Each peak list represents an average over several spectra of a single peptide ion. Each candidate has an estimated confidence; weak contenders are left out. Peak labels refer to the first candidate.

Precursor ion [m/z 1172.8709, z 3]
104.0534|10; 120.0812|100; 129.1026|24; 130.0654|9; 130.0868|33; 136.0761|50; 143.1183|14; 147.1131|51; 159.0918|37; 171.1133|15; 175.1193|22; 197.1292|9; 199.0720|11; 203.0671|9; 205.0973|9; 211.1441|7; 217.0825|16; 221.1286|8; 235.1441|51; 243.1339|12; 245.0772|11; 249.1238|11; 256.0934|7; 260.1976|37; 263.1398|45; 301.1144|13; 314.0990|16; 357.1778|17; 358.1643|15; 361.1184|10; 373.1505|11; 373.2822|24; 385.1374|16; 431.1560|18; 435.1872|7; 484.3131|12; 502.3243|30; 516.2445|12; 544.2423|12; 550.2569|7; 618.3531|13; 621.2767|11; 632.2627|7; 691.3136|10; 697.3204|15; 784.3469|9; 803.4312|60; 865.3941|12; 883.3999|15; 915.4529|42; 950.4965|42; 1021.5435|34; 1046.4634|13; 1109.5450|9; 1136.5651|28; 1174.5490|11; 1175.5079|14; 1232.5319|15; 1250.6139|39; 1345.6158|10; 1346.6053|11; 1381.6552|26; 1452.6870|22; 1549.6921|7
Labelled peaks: 120.08 -> imm(F), 803.43 -> y6, 147.11 -> y1, 235.14 -> a2, 136.08 -> imm(Y), 263.14 -> b2, 950.50 -> y7, 1250.61 -> y10, 260.20 -> y2, 159.09 -> imm(W), 1021.54 -> y8, 130.09 -> y1-NH3, 502.32 -> y4, 1136.57 -> y9, 1381.66 -> y11, 373.28 -> y3, 129.10 -> y1-H2O, 1452.69 -> y12, 431.16 -> int. WDE, 357.18 -> int. GLAD, 217.08 -> int. SE, 1232.53 -> b10, 358.16 -> int. DEL, 697.32 -> b6, 883.40 -> b7, 171.11 -> int. GL, 143.12 -> int. GL-CO, 1175.51 -> b9, 301.11 -> int. NDA, 1046.46 -> b8, 544.24 -> int. WDEL, 484.31 -> y4-H2O, 243.13 -> int. EL, 865.39 -> b7-H2O, 245.08 -> int. DE, 249.12 -> int. FT, 1346.61 -> b11 13C, 199.07 -> int. SE-H2O, 373.15 -> int. GEW, 104.05 -> imm(M), 1345.62 -> b11, 361.12 -> int. MND, 205.10 -> int. FG, 203.07 -> int. DS, 221.13 -> int. FT-CO, 1549.69 -> b13, 435.19 -> int. FTGE
Match: YVFTGEWYEGLFGLADSEAMNDAFWDELLK
Match probability: 99%
Other possibilities: n/a
PTMs: none; Elemental formula: C165H226N34O50S; Calculated monoisotopic mass: 3515.5908 Da; Intensity explained: 83%; Backbone bonds with an ion: 19 of 29; Taxon: Escherichia coli

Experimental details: The biological material was derived from Escherichia coli. The peptide ions were fragmented by HCD.